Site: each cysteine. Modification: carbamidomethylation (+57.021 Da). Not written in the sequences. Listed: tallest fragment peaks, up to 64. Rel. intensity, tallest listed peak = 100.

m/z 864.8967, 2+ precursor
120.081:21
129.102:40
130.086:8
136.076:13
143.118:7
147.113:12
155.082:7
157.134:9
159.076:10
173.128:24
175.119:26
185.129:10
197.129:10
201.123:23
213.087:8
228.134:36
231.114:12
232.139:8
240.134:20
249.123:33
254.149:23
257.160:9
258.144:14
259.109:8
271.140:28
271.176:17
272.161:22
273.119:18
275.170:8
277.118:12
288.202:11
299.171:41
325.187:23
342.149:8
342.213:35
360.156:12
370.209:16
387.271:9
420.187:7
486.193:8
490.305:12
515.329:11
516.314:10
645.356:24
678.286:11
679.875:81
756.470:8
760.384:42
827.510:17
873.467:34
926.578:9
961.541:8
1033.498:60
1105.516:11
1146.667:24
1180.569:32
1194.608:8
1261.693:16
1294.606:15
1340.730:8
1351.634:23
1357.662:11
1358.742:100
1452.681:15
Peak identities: y1 +R (175.119), y2 +L (288.202), y3 +V (387.271), y4 +E (516.314), y5 +E (645.356), y6 +D (760.384), y7 +I (873.467), y8 +C (1033.498), y9 +F (1180.569), y10 +N (1294.606), y11 +G (1351.634), y12 +T (1452.681), b2 +EF (277.118), y2-NH3 (271.176), b2-H2O (259.109), b3-H2O (360.156), b6-H2O (678.286), a2 (249.123), int TGN (273.119), int FTGN (420.187), imm. F (120.081)
Peptide call: EFTGNFCIDEEVLR [99%]
Modifications: only the fixed ones
Molecular formula: C75H113N19O26S
Monoisotopic mass: 1727.7825 Da
Precursor mass error: -2.1 ppm
Backbone bonds with an ion: 12 of 13
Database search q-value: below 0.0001
Source protein: Oxidoreductase, short chain dehydrogenase/reductase family (MXAN_7310, Q1CW00)
Residues: 236-249
Residues the ladder does not order: E1-F2

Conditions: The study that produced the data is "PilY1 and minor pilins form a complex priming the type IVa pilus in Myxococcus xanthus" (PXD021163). Sampled organism(s): Myxococcus xanthus DK 1622. Experimental condition: strain: DK1622 derivative. The protease here was trypsin. Instrument for these spectra: Q Exactive.